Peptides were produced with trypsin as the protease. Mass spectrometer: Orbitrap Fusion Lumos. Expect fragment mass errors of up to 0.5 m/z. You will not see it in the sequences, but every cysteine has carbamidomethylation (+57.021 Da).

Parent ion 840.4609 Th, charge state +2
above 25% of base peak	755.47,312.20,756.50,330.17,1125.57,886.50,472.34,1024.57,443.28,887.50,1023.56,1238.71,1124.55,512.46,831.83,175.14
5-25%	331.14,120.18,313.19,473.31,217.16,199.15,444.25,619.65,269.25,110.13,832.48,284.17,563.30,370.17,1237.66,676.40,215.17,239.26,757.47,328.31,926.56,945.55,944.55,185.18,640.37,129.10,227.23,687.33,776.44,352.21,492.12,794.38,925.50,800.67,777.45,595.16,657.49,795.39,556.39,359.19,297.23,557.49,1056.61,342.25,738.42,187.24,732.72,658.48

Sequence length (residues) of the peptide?
Length: 15 residues.

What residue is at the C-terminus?
Arginine [R].

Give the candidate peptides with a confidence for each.
DTLLLTHMPADLLAR - confident

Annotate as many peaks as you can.
175.14 [y1] | 359.19 [y3] | 472.34 [y4] | 755.47 [y7] | 886.50 [y8] | 1023.56 [y9] | 512.46 [y9^2+] | 1124.55 [y10] | 1237.66 [y11] | 619.65 [y11^2+] | 732.72 [y13^2+] | 217.16 [b2] | 330.17 [b3] | 443.28 [b4] | 556.39 [b5] | 657.49 [b6] | 794.38 [b7] | 925.50 [b8] | 342.25 [y3-NH3] | 738.42 [y7-NH3] | 199.15 [b2-H2O] | 312.20 [b3-H2O] | 776.44 [b7-H2O] | 640.37 [y6-H2O or b6-NH3] | 110.13 [imm(H)] | 444.25 [b4 M+1] | 473.31 [y4 M+1]

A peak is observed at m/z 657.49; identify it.
The peak at m/z 657.49 belongs to b6, i.e. the first 6 residues (DTLLLT), charge 1+.

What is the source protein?
Uncharacterized protein (SPN3US_0028, G5DEC1), residues 165 to 179.